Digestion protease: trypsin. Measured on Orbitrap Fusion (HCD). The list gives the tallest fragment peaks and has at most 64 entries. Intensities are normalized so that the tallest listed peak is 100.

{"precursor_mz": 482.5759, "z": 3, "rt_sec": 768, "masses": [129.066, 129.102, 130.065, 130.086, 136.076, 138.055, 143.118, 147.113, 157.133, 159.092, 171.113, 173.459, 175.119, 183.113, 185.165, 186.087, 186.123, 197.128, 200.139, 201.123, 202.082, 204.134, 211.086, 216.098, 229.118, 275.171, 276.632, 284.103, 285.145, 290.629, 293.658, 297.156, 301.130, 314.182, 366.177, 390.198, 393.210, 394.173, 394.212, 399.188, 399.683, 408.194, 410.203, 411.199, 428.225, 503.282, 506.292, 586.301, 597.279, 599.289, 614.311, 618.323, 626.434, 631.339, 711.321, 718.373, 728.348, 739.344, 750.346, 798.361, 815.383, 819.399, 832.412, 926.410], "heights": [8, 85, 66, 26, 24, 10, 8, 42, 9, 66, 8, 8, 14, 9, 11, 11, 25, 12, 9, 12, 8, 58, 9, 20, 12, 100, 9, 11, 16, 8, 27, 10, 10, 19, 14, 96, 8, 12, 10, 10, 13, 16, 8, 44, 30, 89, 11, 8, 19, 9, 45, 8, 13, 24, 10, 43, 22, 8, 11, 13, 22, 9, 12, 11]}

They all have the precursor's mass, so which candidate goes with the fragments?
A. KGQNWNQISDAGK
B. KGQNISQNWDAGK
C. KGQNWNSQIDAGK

C fits best. Totals of matched b and y ions: 11 for A, 7 for B and 15 for C.

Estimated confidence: very strong, 99%
Identified fragments: 147.11: y1, 204.13: y2, 275.17: y3, 390.20: y4, 503.28: y5, 631.34: y6, 718.37: y7, 832.41: y8, 186.12: b2, 314.18: b3, 428.23: b4, 614.31: b5, 728.35: b6, 815.38: b7, 408.19: b7++, 129.10: y1-H2O, 130.09: y1-NH3, 297.16: b3-NH3, 411.20: b4-NH3, 597.28: b5-NH3, 711.32: b6-NH3, 399.19: b7-H2O++, 399.68: b7-NH3++, 926.41: b8-NH3, 129.07: internal AG, 186.09: internal GQ, 201.12: internal ID-CO, 202.08: internal NS, 216.10: internal SQ, 229.12: internal ID, 301.13: internal NW, 159.09: immonium W